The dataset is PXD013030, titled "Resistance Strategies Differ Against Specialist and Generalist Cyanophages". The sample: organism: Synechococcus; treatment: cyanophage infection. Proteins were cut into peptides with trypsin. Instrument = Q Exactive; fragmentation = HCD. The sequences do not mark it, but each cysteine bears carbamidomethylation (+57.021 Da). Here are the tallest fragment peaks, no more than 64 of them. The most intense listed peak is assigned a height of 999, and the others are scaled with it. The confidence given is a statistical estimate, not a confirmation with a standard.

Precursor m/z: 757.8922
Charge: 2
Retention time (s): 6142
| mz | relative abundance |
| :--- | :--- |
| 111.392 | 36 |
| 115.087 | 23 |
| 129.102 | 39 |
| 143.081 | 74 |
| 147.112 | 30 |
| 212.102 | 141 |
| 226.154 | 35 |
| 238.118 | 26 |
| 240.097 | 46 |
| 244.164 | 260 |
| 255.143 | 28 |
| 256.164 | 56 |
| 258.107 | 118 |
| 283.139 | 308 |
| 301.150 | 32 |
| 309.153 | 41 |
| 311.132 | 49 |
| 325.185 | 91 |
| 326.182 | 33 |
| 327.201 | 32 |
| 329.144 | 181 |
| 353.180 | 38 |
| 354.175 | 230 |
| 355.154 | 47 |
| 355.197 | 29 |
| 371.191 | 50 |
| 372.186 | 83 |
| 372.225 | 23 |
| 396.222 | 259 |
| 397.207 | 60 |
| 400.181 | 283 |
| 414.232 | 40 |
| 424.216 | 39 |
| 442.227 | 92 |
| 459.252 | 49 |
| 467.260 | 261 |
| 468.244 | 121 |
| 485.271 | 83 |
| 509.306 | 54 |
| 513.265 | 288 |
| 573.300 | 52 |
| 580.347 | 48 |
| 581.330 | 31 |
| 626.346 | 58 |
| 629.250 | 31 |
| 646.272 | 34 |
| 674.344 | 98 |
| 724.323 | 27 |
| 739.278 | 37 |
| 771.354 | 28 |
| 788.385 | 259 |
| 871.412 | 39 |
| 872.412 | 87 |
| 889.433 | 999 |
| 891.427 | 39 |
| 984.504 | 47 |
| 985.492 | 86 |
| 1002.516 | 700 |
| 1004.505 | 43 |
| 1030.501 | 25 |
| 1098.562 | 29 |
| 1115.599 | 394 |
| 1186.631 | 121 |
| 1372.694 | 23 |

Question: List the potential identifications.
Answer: AAS[Formyl]AALITNTNSQPK
Probability correct: 90%
Not ruled out: nothing close

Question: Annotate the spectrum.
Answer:
115.09: a_2
129.10: y_1-18
143.08: b_2
147.11: y_1
226.15: y_2-18
240.10: b_3-18
244.16: y_2
256.16: int. AAL
258.11: b_3
301.15: a_4
311.13: b_4-18
329.14: b_4
355.20: y_3-17
371.19: int. S[Formyl]AAL
372.19: a_5
372.23: y_3
400.18: b_5
442.23: y_4-17
459.25: y_4
485.27: a_6
513.27: b_6
573.30: y_5
626.35: b_7
674.34: y_6
771.35: y_7-17
788.39: y_7
872.41: y_8-17
889.43: y_8
984.50: y_9-18
985.49: y_9-17
1002.52: y_9
1115.60: y_10
1186.63: y_11
1372.69: y_13

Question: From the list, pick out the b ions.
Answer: b2, b3, b4, b5, b6 and b7.

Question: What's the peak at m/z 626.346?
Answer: You are looking at b_7 at m/z 626.346, which corresponds to the first 7 residues (AASAALI), charge 1+.